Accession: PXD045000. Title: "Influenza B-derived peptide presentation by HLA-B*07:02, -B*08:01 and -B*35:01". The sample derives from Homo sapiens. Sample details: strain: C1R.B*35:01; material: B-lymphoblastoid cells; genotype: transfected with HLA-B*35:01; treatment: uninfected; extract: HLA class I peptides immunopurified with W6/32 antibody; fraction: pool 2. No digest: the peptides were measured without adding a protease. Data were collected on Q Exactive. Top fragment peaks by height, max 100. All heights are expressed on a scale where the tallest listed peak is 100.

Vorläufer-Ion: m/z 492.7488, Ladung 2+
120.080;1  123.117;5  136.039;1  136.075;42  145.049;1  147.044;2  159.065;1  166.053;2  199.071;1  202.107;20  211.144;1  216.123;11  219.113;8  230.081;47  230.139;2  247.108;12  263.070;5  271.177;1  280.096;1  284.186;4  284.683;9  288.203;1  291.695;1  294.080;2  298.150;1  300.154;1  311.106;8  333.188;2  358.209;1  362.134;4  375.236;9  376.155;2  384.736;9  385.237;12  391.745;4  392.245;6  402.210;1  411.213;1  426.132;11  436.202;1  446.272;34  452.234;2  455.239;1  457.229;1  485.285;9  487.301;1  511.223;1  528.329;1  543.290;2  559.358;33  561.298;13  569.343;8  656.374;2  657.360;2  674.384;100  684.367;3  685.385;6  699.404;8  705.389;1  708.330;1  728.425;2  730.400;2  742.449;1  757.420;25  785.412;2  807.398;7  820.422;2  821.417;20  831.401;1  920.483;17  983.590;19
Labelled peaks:
mz,ion
288.203,y2
375.236,y3
446.272,y4
559.358,y5
674.384,y6
821.417,y7
411.213,y7 2+
311.106,b2
426.132,b3
271.177,y2-NH3
358.209,y3-NH3
656.374,y6-H2O
657.360,y6-NH3
757.420,y7-CH4SO
402.210,y7-H2O 2+
247.108,b2-CH4SO
362.134,b3-CH4SO
263.070,int(M[+15.9949]D)
300.154,int(DLA)
376.155,int(M[+15.9949]DL)
136.075,imm Y
Call: YM[+15.9949]DLASRL 99%
Chemical formula: C42H69N11O14S | Monoisotopic mass: 983.4746 Da | Protein match: Leucyl-cystinyl aminopeptidase (LNPEP, Q9UIQ6) | Species: Homo sapiens | Neutral mass: 983.483 Da